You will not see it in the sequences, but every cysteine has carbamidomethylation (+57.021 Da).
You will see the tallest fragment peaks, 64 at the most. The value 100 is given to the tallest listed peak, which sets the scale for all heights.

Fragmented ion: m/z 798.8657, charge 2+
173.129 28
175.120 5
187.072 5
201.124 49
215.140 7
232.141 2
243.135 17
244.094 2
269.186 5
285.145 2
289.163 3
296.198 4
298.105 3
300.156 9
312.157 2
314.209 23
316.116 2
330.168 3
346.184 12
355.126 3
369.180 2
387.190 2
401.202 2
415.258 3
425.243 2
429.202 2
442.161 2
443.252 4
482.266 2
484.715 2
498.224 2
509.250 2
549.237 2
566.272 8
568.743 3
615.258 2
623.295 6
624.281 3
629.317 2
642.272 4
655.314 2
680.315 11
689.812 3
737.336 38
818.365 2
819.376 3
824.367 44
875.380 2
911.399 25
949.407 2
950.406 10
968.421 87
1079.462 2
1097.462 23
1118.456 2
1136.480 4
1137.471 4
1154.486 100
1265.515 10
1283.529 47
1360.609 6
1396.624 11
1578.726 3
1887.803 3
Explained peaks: 911.399 [y8], 968.421 [y9], 1097.462 [y10], 1396.624 [y13], 201.124 [b2], 330.168 [b3], 401.202 [b4], 629.317 [b6], 215.140 [y2-CH4SO], 950.406 [y9-H2O], 1079.462 [y10-H2O], 312.157 [b3-H2O], 482.266 [b5-H2O], 173.129 [a2], 298.105 [int(GEE-H2O)], 300.156 [int(VEA)], 316.116 [int(GEE)], 429.202 [int(EAVE)]
Candidate sequences: {"TVEAVEGPYGEEGM[Oxidation]I": "tentative"}
Measured neutral mass: 1595.717 Da

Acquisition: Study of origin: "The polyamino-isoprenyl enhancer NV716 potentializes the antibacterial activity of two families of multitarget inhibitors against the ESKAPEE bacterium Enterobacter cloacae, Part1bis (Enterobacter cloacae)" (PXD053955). The sample comes from Enterobacter cloacae. The sample: strain: ATCC 23355; material: cell lysate; extract: streptavidin enrichment of click-labelled proteins. The proteins underwent trypsin digestion. Analysis was carried out on Q Exactive Plus. Peaks come from MaxQuant's processed lists, in which most multiply charged fragments are given as 1+.